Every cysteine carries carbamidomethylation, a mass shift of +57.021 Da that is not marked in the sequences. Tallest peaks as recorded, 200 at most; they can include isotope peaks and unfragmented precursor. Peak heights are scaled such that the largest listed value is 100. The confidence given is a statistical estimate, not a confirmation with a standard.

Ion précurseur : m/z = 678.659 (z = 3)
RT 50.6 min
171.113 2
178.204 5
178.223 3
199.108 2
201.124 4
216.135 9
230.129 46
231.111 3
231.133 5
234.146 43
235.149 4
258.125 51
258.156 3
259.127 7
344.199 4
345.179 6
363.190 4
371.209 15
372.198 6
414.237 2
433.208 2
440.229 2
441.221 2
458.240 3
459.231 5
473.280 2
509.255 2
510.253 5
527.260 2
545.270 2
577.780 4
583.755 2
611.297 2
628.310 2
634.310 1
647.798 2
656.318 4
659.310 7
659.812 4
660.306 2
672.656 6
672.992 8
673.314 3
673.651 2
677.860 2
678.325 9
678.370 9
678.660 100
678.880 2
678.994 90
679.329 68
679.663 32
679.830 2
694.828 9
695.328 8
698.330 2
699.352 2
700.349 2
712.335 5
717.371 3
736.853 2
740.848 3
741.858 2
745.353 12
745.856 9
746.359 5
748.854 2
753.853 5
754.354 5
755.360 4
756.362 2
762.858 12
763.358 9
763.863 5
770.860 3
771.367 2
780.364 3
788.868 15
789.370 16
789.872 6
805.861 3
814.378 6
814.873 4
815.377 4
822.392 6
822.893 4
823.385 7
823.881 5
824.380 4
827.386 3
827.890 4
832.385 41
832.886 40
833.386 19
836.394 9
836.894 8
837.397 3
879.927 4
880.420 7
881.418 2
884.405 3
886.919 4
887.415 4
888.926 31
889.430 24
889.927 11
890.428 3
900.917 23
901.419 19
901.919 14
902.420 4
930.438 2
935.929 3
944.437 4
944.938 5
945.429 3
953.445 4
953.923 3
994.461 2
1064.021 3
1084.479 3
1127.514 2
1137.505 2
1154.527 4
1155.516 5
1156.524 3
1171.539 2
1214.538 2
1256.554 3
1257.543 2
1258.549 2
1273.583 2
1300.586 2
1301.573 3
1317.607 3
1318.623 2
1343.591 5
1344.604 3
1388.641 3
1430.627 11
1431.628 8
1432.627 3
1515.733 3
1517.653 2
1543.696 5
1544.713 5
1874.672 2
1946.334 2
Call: not identified

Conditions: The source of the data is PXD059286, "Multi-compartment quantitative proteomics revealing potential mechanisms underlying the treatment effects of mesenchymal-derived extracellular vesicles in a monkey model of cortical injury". Sample: Macaca mulatta. The sample: material: depleted plasma; health: cortical injury of primary motor cortex; time: 14 days after injury (before second infusion). Peptides were generated by digestion with trypsin. Fragmentation by HCD; spectra measured on Orbitrap Fusion Lumos.